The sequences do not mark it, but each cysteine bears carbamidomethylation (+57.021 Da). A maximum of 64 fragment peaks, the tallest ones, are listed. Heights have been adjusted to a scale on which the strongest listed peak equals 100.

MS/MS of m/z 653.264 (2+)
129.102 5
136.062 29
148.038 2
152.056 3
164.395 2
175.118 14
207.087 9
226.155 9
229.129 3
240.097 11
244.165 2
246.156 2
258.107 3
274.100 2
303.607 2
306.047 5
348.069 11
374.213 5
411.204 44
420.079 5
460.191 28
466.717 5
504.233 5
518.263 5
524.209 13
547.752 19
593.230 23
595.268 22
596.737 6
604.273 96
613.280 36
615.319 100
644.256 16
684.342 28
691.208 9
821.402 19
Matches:
#1 [+42.0106]-ASGEHS[+79.9663]PGSGAAR 99%
Chemical formula: C48H77N18O23P | Explained intensity: 75% | Bonds covered: 9 of 12 | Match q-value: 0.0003 | Neutral mass: 1304.513 Da
Peak assignments: 175.118: y1, 229.129: y2-NH3, 240.097: b3-H2O, 246.156: y2, 258.107: b3, 374.213: y4, 411.204: y9-H3PO4++, 460.191: y9++, 504.233: y11-H3PO4++, 518.263: y6, 524.209: b5, 547.752: y12-H3PO4++, 593.230: b6-H3PO4, 596.737: y12++, 604.273: p-H3PO4++, 615.319: y7, 644.256: p-H2O++, 684.342: y8-H3PO4, 691.208: b6, 821.402: y9-H3PO4

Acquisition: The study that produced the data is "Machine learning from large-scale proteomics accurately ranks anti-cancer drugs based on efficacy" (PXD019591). organism=Homo sapiens. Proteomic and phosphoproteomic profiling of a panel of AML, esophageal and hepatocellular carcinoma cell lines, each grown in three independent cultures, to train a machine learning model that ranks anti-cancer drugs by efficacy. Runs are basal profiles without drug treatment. Sample details: material: cancer cell line. Enzyme: trypsin. The instrument in this experiment was Q Exactive Plus.